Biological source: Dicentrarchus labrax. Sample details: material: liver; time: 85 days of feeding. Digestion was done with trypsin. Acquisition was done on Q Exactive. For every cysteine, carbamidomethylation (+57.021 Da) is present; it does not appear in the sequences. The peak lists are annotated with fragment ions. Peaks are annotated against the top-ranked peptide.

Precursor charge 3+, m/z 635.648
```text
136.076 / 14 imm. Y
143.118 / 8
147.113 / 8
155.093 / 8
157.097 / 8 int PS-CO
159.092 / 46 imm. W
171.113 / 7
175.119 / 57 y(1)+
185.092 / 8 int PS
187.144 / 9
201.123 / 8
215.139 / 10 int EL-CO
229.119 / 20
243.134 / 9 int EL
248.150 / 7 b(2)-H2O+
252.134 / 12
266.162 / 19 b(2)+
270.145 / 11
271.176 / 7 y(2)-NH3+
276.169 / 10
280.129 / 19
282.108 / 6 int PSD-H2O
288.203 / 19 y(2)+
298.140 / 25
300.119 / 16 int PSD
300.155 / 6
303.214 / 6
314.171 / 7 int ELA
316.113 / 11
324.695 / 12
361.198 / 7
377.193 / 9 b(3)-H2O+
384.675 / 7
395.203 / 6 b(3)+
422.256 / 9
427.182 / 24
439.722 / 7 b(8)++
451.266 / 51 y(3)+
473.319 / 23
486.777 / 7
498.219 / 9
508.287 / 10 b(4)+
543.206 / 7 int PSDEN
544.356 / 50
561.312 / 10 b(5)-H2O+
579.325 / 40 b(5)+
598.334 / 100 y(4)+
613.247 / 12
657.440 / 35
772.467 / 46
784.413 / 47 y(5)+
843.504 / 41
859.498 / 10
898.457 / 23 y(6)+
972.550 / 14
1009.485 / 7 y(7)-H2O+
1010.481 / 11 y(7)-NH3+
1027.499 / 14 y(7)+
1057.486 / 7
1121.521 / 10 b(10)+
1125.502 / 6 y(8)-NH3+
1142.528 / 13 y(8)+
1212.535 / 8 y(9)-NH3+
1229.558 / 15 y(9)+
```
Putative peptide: HKELAPSDENWFYIR, confident
Modified residues: none
Molecular formula: C88H125N23O25
Explained intensity: 57%
Bond coverage: 13 of 14
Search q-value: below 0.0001